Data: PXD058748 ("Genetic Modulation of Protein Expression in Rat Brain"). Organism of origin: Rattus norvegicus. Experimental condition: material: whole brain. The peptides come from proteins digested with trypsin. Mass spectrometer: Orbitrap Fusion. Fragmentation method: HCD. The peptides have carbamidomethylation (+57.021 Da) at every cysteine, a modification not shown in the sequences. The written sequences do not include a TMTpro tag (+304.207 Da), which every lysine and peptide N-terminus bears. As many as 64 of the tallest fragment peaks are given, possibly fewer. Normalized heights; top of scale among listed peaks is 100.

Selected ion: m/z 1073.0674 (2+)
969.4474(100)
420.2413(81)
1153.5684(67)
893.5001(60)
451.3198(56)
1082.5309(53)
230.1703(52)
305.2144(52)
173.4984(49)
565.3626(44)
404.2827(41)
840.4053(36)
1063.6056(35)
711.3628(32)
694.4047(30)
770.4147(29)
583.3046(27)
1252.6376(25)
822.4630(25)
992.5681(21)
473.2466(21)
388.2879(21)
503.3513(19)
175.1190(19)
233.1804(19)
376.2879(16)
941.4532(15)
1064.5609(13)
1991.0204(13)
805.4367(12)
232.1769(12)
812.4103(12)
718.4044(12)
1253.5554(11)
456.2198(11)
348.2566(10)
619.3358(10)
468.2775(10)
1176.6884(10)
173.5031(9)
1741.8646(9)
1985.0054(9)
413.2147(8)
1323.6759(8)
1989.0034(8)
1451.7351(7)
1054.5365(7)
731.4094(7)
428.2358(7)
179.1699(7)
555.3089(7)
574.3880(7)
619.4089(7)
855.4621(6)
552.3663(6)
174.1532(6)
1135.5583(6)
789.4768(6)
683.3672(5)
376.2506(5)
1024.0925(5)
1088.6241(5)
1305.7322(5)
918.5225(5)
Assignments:
whole tag 305.2144
b1 420.2413
y1 451.3198
a2 555.3089
y2 565.3626
b2 583.3046
a3 683.3672
y3 694.4047
b3 711.3628
y4-NH3 805.4367
a4 812.4103
y4 822.4630
b4 840.4053
y5 893.5001
a5 941.4532
b5 969.4474
y6 992.5681
a6 1054.5365
y7 1063.6056
precursor-NH3^2+ 1064.5609
b6 1082.5309
b7-H2O 1135.5583
b7 1153.5684
y8 1176.6884
b8 1252.6376
y9 1305.7322
b9 1323.6759
b10 1451.7351
Call: DYQEEIAVAQENK
ID confidence: 99%
Alternatives: nothing close
Modifications: only the fixed ones; Molecular formula: C81[13C]14H151N19[15N]4O32; Explained intensity: 63%; Cleavages seen: 12 of 12; Measured neutral mass: 2144.120 Da